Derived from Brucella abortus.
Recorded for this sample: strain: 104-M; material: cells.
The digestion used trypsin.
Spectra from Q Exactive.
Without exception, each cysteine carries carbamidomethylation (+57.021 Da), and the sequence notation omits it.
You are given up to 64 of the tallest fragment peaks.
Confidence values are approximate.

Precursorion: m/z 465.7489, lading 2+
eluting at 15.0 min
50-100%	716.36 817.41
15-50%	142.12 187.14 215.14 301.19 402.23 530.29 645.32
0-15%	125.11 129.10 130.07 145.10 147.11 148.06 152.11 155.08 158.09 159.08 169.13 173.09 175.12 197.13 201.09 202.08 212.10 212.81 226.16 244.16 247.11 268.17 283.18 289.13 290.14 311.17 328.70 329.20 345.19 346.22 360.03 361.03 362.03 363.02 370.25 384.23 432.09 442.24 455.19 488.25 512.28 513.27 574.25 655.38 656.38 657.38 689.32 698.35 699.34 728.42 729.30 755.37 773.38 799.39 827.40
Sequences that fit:
#1 ITADQTGPK, 99%
Molecular formula: C39H67N11O15
Theoretical neutral mass: 929.4818 Da
Precursor error: +1.5 ppm
Intensity explained: 70%
Organism: Brucella abortus
Termini: one end was not made by the enzyme
Peak labels: 147.11 (y(1)); 301.19 (y(3)); 402.23 (y(4)); 530.29 (y(5)); 645.32 (y(6)); 716.36 (y(7)); 817.41 (y(8)); 215.14 (b(2)); 129.10 (y(1)-H2O); 226.16 (y(2)-H2O); 283.18 (y(3)-H2O); 384.23 (y(4)-H2O); 512.28 (y(5)-H2O); 513.27 (y(5)-NH3); 698.35 (y(7)-H2O); 799.39 (y(8)-H2O); 197.13 (b(2)-H2O); 268.17 (b(3)-H2O); 187.14 (a(2)); 145.10 (internal TA-CO); 155.08 (internal GP); 159.08 (internal TG); 173.09 (internal TA)